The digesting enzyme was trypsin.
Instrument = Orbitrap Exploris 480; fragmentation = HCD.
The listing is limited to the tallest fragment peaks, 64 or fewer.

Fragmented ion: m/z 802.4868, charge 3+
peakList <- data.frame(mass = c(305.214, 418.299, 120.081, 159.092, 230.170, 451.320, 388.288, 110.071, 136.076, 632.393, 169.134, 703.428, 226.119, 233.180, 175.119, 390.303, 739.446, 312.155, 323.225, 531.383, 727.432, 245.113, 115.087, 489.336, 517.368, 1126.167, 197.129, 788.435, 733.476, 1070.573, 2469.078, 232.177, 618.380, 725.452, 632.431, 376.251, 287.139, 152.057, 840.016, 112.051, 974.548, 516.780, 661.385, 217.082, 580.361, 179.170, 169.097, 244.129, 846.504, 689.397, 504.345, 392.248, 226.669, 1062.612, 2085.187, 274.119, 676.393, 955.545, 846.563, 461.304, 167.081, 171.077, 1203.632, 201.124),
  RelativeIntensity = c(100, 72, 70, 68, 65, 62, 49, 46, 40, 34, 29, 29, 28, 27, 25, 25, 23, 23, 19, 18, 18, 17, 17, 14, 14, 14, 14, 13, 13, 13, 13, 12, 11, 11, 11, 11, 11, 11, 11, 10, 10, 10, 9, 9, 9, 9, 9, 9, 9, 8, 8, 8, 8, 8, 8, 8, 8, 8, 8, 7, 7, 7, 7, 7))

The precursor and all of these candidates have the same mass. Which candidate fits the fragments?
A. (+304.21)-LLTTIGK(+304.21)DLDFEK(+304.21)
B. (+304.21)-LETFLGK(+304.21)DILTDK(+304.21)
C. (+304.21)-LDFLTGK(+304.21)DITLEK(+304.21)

Answer A: (+304.21)-LLTTIGK(+304.21)DLDFEK(+304.21). Ion types: b and y; matched: 11 for A, 2 for B and 3 for C.

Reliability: very strong, 99%
What each peak is:
* 120.081 = imm(F)
* 305.214 = whole tag
* 390.303 = a1
* 418.299 = b1
* 451.320 = y1
* 531.383 = b2
* 580.361 = y2
* 632.431 = b3
* 727.432 = y3
* 733.476 = b4
* 840.016 = b10(2+)
* 846.563 = b5
* 955.545 = y5
* 1070.573 = y6